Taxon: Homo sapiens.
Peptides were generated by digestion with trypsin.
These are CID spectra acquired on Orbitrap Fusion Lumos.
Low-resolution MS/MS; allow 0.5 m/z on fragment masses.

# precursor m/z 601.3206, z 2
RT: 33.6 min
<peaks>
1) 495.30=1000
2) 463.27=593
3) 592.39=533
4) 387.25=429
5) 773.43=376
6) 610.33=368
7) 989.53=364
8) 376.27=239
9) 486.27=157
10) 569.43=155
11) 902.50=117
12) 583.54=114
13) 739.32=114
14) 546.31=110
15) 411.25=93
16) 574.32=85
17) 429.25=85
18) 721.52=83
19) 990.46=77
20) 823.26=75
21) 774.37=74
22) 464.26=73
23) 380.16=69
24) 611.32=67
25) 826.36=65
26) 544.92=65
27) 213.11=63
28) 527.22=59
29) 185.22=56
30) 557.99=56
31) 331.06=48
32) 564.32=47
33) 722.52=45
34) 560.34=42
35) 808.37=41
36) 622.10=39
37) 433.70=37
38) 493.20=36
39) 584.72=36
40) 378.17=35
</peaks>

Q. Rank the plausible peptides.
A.
  LVSEYM[Oxidation]SK[TMT6plex], confident

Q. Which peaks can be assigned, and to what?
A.
* 495.30 = y6^2+
* 463.27 = y2
* 387.25 = y4^2+
* 773.43 = y4
* 610.33 = y3
* 989.53 = y6
* 376.27 = y1
* 486.27 = y6-H2O^2+
* 902.50 = y5
* 739.32 = b6
* 411.25 = b4-H2O
* 574.32 = b5-H2O
* 429.25 = b4
* 990.46 = y6 isotope
* 774.37 = y4 isotope
* 464.26 = y2 isotope
* 611.32 = y3 isotope
* 826.36 = b7
* 544.92 = y7^2+
* 213.11 = b2
* 185.22 = a2
* 564.32 = a5
* 808.37 = b7-H2O
* 378.17 = y4-H2O^2+

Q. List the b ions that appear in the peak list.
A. b2, b4, b6 and b7.

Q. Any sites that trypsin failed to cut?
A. No.

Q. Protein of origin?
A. Alcohol dehydrogenase class-3 (ADH5, P11766), residues 331 to 338.

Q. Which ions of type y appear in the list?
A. y1, y2, y3, y4, y5, y6 and y7.